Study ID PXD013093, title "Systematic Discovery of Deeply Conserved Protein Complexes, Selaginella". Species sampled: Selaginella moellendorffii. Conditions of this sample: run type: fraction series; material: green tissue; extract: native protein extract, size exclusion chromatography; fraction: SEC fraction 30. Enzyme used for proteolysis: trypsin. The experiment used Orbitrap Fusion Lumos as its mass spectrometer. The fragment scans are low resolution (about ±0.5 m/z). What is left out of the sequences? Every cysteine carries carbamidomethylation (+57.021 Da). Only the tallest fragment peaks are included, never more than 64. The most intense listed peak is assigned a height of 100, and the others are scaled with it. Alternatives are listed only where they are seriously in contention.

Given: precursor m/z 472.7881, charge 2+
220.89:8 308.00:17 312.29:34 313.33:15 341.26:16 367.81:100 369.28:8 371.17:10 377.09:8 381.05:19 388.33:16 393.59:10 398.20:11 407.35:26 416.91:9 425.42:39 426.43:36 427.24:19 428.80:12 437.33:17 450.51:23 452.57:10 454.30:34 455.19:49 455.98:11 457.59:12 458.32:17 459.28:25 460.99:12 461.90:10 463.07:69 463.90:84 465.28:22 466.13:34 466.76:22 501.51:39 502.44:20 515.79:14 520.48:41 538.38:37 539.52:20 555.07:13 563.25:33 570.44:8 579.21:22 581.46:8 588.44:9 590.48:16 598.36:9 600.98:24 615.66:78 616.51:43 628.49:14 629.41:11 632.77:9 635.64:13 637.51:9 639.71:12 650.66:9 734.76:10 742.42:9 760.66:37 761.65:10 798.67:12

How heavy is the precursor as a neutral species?
The value is 943.562 Da, the product of (m/z − 1.00728) and 2.

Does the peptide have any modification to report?
Yes, namely cyclisation to pyroglutamate on the N-terminus.

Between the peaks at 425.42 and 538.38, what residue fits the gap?
The gap is 112.96, which matches leucine or isoleucine (L/I), residue mass 113.08.

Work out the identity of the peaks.
367.81 → y6^2
463.90 → prec-H2O^2
520.48 → b5
425.42 → y3
538.38 → y4
312.29 → y2
407.35 → b4 or y3-H2O
637.51 → y5

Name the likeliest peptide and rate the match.
[-17.0265]-QVPVLLHR [99%]

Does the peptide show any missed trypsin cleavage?
The peptide contains none.